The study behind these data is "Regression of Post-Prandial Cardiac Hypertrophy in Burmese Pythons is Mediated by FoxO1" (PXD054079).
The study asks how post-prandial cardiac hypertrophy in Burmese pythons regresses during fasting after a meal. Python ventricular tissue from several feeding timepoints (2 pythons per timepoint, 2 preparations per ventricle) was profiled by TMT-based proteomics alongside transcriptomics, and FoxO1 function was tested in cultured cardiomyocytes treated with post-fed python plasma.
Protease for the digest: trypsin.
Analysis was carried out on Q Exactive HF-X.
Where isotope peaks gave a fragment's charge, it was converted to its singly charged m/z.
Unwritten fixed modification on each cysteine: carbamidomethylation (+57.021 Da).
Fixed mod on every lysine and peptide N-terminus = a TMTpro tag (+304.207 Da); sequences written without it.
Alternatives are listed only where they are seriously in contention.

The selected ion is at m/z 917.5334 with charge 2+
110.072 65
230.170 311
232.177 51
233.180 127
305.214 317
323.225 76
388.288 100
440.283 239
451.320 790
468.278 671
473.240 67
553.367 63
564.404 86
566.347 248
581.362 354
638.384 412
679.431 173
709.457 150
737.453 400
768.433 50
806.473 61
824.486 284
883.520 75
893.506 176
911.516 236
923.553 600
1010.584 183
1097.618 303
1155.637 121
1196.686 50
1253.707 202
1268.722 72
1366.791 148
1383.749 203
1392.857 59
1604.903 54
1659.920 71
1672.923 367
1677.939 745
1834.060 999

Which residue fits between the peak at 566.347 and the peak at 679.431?
Peak-to-peak difference 113.084; matches leucine or isoleucine (L/I), residue mass 113.084.

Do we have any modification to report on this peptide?
None.

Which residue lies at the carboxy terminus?
The residue is lysine (K).

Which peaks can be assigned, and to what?
y1: 451.320
y2: 566.347
y3: 679.431
y5: 923.553
y6: 1010.584
y7: 1097.618
y8: 1196.686
y9: 1253.707
y10: 1366.791
b1: 468.278
b2: 581.362
b3: 638.384
b4: 737.453
b5: 824.486
b6: 911.516
b8: 1155.637
b9: 1268.722
b10: 1383.749
b5-H2O: 806.473
b6-H2O: 893.506
a1: 440.283
a2: 553.367
a4: 709.457
a6: 883.520
prec: 1834.060
internal PFLD: 473.240
intact tag: 305.214

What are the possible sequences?
  YLGVSSPFLDK (prob. 0.99)

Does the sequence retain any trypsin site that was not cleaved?
It has none.

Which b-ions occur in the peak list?
b1, b2, b3, b4, b5, b6, b8, b9 and b10.

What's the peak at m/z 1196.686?
m/z 1196.686 is labelled y8, which refers to the last 8 residues (VSSPFLDK), charge 1+.

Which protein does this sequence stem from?
Carnitine O-palmitoyltransferase 1, muscle isoform (CPT1B, A0A9F2REA5), residues 666 to 676.